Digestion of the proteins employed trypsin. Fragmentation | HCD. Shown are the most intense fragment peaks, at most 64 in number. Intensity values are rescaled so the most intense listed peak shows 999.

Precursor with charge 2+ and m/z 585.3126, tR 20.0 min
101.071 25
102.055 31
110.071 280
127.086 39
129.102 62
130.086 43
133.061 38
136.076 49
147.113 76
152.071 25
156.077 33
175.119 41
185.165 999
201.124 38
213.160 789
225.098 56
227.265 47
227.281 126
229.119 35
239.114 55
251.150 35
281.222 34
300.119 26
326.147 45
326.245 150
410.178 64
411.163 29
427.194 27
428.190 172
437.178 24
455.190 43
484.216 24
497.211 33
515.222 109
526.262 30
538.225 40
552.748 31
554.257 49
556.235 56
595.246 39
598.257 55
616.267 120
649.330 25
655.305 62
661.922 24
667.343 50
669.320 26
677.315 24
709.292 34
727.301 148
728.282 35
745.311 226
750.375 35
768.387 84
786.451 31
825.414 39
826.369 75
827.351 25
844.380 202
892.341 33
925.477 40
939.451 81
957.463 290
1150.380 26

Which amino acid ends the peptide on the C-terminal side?
Residue: asparagine (N).

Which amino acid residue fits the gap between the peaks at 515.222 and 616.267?
Observed 101.045, residue mass 101.048, matched to threonine (T).

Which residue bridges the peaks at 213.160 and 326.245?
The two peaks differ by 113.085; this matches leucine or isoleucine (L/I), residue mass 113.084.

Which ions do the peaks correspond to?
y1+ +N: 133.061
y4+ +HTG: 428.190
y5+ +S: 515.222
y6+ +T: 616.267
y7+ +E: 745.311
y8+ +V: 844.380
y9+ +L: 957.463
b2+ +IV: 213.160
b3+ +L: 326.245
y4-H2O+: 410.178
y4-NH3+: 411.163
y5-H2O+: 497.211
y6-H2O+: 598.257
y7-H2O+: 727.301
y7-NH3+: 728.282
y8-H2O+: 826.369
y8-NH3+: 827.351
y9-H2O+: 939.451
a2+: 185.165
internal VE-CO: 201.124
internal SH: 225.098
internal VE: 229.119
internal HT: 239.114
internal TSH: 326.147
internal TSHT: 427.194
internal ETSH: 455.190
Imm-E: 102.055
Imm-H: 110.071

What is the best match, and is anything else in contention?
- IVLVETSHTGN, 99%